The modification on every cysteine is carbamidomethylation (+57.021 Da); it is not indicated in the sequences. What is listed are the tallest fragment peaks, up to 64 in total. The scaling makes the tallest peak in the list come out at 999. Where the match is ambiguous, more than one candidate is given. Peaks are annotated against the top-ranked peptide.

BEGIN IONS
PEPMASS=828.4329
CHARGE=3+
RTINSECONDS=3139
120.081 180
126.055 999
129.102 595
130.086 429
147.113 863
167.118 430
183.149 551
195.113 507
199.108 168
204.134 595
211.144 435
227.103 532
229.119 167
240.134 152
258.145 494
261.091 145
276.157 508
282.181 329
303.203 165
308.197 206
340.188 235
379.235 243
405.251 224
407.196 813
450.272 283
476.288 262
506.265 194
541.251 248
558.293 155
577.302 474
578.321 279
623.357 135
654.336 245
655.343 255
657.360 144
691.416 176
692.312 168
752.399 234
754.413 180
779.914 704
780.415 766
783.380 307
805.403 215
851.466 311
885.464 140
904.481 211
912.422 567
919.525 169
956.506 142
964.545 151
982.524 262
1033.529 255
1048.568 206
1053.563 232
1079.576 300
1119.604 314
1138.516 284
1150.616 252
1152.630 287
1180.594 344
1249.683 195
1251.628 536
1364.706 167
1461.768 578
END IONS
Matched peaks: 120.081 Imm-F | 129.102 y1-H2O | 130.086 y1-NH3 | 147.113 y1 | 204.134 y2 | 303.203 y3 | 340.188 internal PEL | 450.272 y4 | 541.251 b6 | 654.336 b7 | 691.416 y6 | 783.380 b8 | 912.422 b9 | 919.525 y8 | 1048.568 y9 | 1119.604 y10 | 1138.516 b11
Possible peptides:
* GGHFAALEEPELLAEDILQFVGK: high
Precursor mass error: +1.0 ppm
Matched intensity: 28%
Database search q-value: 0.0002
Taxon: Gallus gallus
Observed mass: 2482.277 Da
Order not fixed by the main ion series: G1-A6, P10-E11, D16-I17, L18-Q19

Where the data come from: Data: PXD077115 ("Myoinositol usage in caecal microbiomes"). Sample origin: Gallus gallus. Sample details: material: enrichment culture cell pellet from caecal digesta; treatment: 13C-labelled myo-inositol, 1 mM; dose: 1 mM; time: 8 hour incubation; medium: anaerobic minimal medium, 39 °C. The protease used was trypsin. Measured on Q Exactive HF (HCD).